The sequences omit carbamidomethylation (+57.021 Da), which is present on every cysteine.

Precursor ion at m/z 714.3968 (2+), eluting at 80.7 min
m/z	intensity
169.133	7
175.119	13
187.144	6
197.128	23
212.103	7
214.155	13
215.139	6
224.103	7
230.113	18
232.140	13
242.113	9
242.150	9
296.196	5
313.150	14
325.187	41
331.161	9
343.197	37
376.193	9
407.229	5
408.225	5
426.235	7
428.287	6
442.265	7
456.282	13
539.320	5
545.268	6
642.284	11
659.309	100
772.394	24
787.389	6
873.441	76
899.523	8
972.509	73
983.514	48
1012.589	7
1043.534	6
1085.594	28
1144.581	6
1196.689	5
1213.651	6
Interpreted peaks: 175.119: y(1) +R, 376.193: y(3) +SN, 659.309: y(6) +PGE, 772.394: y(7) +L, 873.441: y(8) +T, 972.509: y(9) +V, 1085.594: y(10) +I, 1213.651: y(11) +Q, 215.139: b(2) +LT, 343.197: b(3) +Q, 456.282: b(4) +I, 642.284: y(6)-NH3, 197.128: b(2)-H2O, 325.187: b(3)-H2O, 187.144: a(2), 428.287: a(4), 212.103: internal-TQ-H2O, 214.155: internal-QI-CO, 230.113: internal-TQ, 242.150: internal-QI, 442.265: internal-TQIV
Possible peptides:
1. LTQIVTLPGESNR | 0.99
Chemical formula: C61H106N18O21 | Monoisotopic mass: 1426.7780 Da | Precursor error: +0.7 ppm | Matched intensity: 75% | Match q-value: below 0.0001 | Protein match: Flavin reductase like domain-containing protein (SPO3056, Q5LNZ6) | Protein's organism: Ruegeria pomeroyi | Neutral mass: 1426.779 Da | Stretches of unproven order: L1-T2, P8-E10, S11-N12
Probable second peptide in the scan: GTTALPVLETPDGR, 2+, precursor 713.88. Ions: 232.140: y(2), 331.161: b(4), 545.268: y(5), 787.389: y(7), 983.514: y(9)

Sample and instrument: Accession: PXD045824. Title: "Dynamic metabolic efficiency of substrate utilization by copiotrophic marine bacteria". Organisms in this study: Alteromonas macleodii and Ruegeria pomeroyi DSS-3. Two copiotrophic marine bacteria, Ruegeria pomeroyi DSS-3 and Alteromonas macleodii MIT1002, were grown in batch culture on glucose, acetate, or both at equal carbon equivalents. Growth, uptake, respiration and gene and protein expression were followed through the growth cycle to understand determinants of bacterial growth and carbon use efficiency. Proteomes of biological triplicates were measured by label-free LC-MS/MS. Protein extracts, tryptic digest; trap and C18 Reprosil-Gold nanoLC column, 190 min formic acid/acetonitrile gradient; Orbitrap Fusion, orbitrap MS1 at 240000 resolution, data-dependent ion-trap MS/MS, label-free. The protease used was trypsin. Instrument | Orbitrap Fusion.